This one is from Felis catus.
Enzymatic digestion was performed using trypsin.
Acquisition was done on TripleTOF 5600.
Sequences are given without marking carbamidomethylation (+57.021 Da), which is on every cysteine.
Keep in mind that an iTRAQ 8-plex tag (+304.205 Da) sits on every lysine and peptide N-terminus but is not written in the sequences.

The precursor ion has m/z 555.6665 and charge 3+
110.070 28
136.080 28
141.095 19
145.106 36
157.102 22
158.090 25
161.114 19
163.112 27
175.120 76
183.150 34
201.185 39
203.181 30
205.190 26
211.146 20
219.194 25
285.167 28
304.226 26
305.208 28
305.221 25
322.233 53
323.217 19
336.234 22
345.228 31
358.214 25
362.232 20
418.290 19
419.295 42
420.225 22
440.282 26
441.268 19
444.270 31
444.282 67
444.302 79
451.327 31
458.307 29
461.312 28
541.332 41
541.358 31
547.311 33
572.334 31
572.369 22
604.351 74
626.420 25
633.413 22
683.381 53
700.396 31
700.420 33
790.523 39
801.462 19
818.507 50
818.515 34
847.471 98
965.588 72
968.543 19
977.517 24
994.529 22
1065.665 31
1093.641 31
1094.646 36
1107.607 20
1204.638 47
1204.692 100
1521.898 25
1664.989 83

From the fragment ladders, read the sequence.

The 3+ precursor ion, m/z 555.6665, has neutral mass 1663.978 Da.

y series, C-terminal end first, starting from the mass of water plus a proton (19.018):
y1 175.120: +156.102 = R
y3 345.228: +170.108 = a gap, perhaps A + V, or G + L/I
y4 458.307: +113.079 = L/I
y6 700.420: +242.113 = a gap, perhaps E + L/I, or N + Q
y7 847.471: +147.051 = F
y8 994.529: +147.058 = F
Last y -> MH+ (whole peptide): 670.46 = a gap, left open

b series, N-terminal end first, starting from the mass of a proton (1.007):
b1 461.312: +460.305 = R with the terminal +304.21
b? 818.515: +357.203 = a gap, left open
b? 965.588: +147.073 = F
b? 1093.641: +128.053 = Q

Joining the ladders at b 461.312 and y 994.529: 210.15 = a gap, perhaps L/I + P
Joining the ladders at b 1093.641 and y 458.307: 114.04 = N

From these steps alone: R[210.15]FFQNL[170.108]R. L is written for L/I.

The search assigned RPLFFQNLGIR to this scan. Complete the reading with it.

- PL: calculated 210.137, observed 210.15
- GI: calculated 170.106, observed 170.108
The peptide's calculated mass is 1663.983 Da.

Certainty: 0.99
Annotation:
| m/z | ion |
|---|---|
| 158.090 | y1-NH3 |
| 175.120 | y1 |
| 336.234 | b3^2 |
| 345.228 | y3 |
| 358.214 | internal-PLF |
| 458.307 | y4 |
| 461.312 | b1 |
| 541.332 | b2-NH3 |
| 604.351 | b7^2 |
| 683.381 | y6-NH3 |
| 700.420 | y6 |
| 790.523 | a4 |
| 818.515 | b4 |
| 847.471 | y7 |
| 965.588 | b5 |
| 977.517 | y8-NH3 |
| 994.529 | y8 |
| 1093.641 | b6 |
| 1094.646 | b6 13C |
| 1204.692 | y10 |
| 1664.989 | precursor |